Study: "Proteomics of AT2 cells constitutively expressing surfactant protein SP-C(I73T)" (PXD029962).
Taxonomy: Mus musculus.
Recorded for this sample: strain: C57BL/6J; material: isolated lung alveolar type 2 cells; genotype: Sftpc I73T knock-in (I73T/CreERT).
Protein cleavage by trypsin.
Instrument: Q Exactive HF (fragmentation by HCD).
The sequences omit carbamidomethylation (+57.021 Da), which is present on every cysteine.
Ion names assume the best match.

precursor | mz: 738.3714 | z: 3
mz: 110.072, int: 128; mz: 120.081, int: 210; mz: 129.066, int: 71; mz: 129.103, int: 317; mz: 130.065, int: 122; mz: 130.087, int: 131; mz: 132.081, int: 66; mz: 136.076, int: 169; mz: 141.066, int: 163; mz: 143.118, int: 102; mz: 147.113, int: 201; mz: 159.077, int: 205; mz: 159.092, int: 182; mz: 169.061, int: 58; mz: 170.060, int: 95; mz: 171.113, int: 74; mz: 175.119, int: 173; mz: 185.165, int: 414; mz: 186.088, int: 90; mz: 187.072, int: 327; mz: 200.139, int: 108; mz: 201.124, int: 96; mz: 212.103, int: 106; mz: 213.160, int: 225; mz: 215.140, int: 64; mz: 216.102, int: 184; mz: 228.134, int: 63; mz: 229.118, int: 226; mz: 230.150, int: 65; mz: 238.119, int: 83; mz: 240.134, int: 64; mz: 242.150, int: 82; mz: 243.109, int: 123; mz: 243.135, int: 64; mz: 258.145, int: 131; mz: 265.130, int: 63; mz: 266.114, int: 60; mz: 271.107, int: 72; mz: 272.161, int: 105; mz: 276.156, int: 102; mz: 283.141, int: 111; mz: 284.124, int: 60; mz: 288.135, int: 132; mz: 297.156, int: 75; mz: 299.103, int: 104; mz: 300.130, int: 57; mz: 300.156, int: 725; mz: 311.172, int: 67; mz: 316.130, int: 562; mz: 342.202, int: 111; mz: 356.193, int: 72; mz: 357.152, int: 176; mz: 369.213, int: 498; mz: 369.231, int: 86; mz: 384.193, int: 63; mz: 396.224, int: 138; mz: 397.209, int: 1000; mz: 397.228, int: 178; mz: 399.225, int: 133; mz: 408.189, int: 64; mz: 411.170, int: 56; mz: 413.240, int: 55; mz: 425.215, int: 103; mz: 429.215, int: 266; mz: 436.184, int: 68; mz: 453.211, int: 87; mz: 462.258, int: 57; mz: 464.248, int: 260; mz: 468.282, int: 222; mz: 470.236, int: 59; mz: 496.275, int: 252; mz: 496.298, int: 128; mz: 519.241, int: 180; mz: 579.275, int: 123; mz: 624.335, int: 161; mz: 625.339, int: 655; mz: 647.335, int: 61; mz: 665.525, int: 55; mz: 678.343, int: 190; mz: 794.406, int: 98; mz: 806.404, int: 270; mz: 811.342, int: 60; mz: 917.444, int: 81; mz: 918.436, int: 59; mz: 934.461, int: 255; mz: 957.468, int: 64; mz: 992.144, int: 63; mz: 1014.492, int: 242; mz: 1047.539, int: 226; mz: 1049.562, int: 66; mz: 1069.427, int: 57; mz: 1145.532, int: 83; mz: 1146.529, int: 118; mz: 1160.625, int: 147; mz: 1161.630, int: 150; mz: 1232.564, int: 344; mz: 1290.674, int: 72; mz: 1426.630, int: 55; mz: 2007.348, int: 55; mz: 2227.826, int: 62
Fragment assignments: {"147.11": "y1", "276.16": "y2", "519.24": "y4", "647.34": "y5", "794.41": "y6", "957.47": "y7", "1014.49": "y8", "1145.53": "y9", "1232.56": "y10", "187.07": "b2", "300.16": "b3", "399.23": "b4", "129.10": "y1-18", "130.09": "y1-17", "258.15": "y2-18", "470.24": "y7-18^2", "169.06": "b2-18", "159.08": "a2", "272.16": "a3", "228.13": "internal-IGG", "243.11": "internal-GGQ", "300.13": "internal-GQN", "342.20": "internal-EIV", "356.19": "internal-QNI", "357.15": "internal-GGQN", "120.08": "imm. F", "136.08": "imm. Y", "1146.53": "y9+i"}
Top hit: GEIVIGGQNISMGYFKNEEK (very high, 99%)
Modifications: none
Formula: C97H153N25O32S
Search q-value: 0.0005
From protein: Long-chain-fatty-acid--CoA ligase 4 (Acsl4, Q9QUJ7)
Precursor neutral mass: 2212.092 Da
Order not shown by the fragments: G1-E2, I5-I10, N17-E18